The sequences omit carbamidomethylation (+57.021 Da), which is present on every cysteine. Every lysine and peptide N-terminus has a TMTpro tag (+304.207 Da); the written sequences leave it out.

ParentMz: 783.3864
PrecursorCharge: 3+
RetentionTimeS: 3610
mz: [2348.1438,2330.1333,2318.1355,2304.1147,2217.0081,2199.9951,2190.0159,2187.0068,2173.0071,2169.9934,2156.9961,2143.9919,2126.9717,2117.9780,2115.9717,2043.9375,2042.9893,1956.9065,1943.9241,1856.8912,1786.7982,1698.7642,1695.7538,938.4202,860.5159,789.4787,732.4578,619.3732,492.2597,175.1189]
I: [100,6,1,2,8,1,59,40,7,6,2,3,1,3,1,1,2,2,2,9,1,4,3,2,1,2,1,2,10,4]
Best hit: SGLGLGAASGSTSGSGPADSVMR plus a sodium ion in place of a proton (+21.982 Da), site not determined - 0.40
Observed mass: 2347.137 Da
Ions assigned:
m/z 175.1189: y1 +R
m/z 492.2597: y4 +SVM
m/z 1786.7982: y20
m/z 1956.9065: y22 +GL
m/z 619.3732: b4
m/z 732.4578: b5 +L
m/z 789.4787: b6 +G
m/z 860.5159: b7 +A
m/z 1856.8912: b19
m/z 1943.9241: b20 +S
m/z 2042.9893: b21 +V
m/z 2348.1438: precursor

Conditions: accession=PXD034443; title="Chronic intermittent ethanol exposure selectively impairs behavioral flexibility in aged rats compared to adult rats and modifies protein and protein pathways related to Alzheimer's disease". The sample is from Rattus norvegicus. Experimental condition: material: hippocampus; time: aged (70 weeks old at start); tmt mix: ethanol gavage and water gavage rats; fraction: 2. Enzyme used for proteolysis: trypsin. Run on Q Exactive HF.